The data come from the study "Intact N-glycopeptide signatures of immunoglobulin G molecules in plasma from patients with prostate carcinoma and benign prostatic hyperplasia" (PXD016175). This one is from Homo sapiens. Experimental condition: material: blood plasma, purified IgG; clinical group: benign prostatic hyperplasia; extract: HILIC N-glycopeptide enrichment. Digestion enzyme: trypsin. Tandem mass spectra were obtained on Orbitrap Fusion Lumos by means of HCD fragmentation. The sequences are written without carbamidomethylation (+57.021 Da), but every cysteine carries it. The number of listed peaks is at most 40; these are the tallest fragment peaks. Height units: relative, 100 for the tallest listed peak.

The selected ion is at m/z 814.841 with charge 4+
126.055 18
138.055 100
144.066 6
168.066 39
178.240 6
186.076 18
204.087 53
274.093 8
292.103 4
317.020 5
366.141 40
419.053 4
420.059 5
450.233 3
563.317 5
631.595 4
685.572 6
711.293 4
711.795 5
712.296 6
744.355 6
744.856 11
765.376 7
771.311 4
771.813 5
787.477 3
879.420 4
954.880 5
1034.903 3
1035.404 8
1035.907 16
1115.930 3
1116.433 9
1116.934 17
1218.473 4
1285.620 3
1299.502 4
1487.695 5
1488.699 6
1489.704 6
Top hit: no peptide assigned